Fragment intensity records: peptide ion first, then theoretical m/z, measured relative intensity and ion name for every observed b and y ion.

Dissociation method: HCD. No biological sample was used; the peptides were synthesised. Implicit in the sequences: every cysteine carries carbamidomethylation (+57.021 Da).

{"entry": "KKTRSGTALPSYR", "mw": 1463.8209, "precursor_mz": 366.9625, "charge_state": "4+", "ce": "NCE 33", "ms2": [[830.484,8,"b8"],[759.447,3,"b7"],[522.267,100,"y4"],[514.346,1,"b4"],[472.288,15,"b9++"],[432.732,1,"y8++"],[425.214,76,"y3"],[415.746,100,"b8++"],[380.227,16,"b7++"],[338.182,17,"y2"],[329.703,2,"b6++"],[261.637,52,"y4++"],[175.119,74,"y1"],[129.102,93,"b2++"]]}

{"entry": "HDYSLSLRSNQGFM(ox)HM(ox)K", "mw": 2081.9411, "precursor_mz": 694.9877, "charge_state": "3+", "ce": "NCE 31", "ms2": [[973.448,54,"y16++"],[915.935,70,"y15++"],[895.407,9,"b15++"],[834.403,16,"y14++"],[826.878,21,"b14++"],[753.360,16,"b13++"],[679.826,7,"b12++"],[431.207,8,"y3"],[416.156,10,"b3"],[294.148,24,"y2"],[253.093,100,"b2"],[147.113,45,"y1"]]}

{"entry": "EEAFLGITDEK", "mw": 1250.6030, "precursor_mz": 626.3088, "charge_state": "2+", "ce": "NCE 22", "ms2": [[1122.568,1,"y10"],[1105.505,1,"b10"],[993.525,18,"y9"],[976.462,1,"b9"],[922.488,14,"y8"],[861.435,1,"b8"],[775.420,43,"y7"],[760.388,1,"b7"],[662.336,100,"y6"],[647.304,2,"b6"],[605.314,9,"y5"],[590.282,6,"b5"],[561.787,1,"y10++"],[497.266,4,"y9++"],[492.230,32,"y4"],[477.198,8,"b4"],[461.748,7,"y8++"],[391.182,6,"y3"],[388.213,1,"y7++"],[330.130,13,"b3"],[276.155,6,"y2"],[259.092,19,"b2"],[147.113,2,"y1"]]}